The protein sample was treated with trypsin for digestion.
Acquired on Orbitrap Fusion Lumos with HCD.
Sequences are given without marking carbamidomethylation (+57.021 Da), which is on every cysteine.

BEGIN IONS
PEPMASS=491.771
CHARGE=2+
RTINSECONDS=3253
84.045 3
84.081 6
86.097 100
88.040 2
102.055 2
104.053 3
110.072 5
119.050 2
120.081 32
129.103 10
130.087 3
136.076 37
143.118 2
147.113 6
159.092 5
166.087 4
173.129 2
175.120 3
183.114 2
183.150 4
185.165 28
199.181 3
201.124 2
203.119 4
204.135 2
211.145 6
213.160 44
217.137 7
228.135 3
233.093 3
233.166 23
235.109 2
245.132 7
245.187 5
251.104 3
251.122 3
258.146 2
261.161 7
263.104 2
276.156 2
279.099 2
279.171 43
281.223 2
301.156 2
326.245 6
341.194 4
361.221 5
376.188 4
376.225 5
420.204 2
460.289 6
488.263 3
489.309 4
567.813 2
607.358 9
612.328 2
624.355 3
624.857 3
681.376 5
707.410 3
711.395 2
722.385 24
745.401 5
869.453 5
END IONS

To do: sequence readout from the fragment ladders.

The precursor at m/z 491.771, charge 2+, has a neutral mass of 981.527 Da.

Reading the y ions from the C-terminus, with water plus a proton (19.018) as the start:
y1 175.120: +156.102 = R
y3 361.221: +186.101 = possibly S + V
y4 460.289: +99.068 = V
y5 607.358: +147.069 = F
y6 722.385: +115.027 = D
y7 869.453: +147.068 = F
How far from the last y ion to MH+? 113.08 = L/I

b series (read from the N-terminus; start 1.007, a proton):
b2 261.161: +260.154 = possibly F + L/I
b3 376.188: +115.027 = D

Result: LFDFV<186.101>R, incomplete where a mass is shown. Read L as L or I.

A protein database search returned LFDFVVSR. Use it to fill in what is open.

VS accounts for the 186.101 gap (calc. 186.100).
Calculated mass 981.528 Da; observed 981.527 Da.

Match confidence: 0.99
Labelled peaks:
imm L/I: 86.097
imm F: 120.081
y6: 722.385
a2: 233.166
y5: 607.358
b2: 261.161
y4: 460.289
y7: 869.453
y3: 361.221
b3: 376.188
y1: 175.120
internal FD: 263.104
imm D: 88.040
internal FD-CO: 235.109